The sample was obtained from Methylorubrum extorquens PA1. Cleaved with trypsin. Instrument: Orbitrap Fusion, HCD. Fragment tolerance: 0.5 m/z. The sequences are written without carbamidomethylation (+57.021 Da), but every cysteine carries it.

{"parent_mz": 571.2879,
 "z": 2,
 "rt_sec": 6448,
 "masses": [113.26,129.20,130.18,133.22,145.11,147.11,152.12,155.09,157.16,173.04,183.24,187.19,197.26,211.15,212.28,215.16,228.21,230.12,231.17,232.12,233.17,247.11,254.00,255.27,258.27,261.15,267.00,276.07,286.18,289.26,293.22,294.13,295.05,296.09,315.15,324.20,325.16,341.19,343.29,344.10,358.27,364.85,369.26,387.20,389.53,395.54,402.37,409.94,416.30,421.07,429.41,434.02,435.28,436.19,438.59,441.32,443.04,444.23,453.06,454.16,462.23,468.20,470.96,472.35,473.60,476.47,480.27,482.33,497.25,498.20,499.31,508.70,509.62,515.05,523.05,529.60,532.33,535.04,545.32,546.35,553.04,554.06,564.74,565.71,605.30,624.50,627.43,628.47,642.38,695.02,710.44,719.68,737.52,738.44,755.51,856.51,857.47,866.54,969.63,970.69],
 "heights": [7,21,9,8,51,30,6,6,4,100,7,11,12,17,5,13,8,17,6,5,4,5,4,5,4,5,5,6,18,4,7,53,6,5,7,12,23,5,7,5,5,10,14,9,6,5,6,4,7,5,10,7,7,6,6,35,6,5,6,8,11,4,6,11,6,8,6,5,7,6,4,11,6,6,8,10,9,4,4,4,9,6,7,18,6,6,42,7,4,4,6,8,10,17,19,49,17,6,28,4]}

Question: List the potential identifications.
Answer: (+43.01)-ELTQWFFK
Conf.: high, 90%

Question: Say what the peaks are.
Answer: 147.11 (y1 +K), 294.13 (y2 +F), 441.32 (y3 +F), 627.43 (y4 +W), 755.51 (y5 +Q), 856.51 (y6 +T), 969.63 (y7 +L), 173.04 (b1 +(+43.01)-E), 286.18 (b2 +L), 387.20 (b3 +T), 129.20 (y1-H2O), 738.44 (y5-NH3), 476.47 (y7-H2O++), 369.26 (b3-H2O), 497.25 (b4-H2O), 145.11 (a1), 258.27 (a2), 628.47 (y4 13C), 857.47 (y6 13C), 970.69 (y7 13C)

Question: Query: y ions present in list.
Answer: y1, y2, y3, y4, y5, y6 and y7.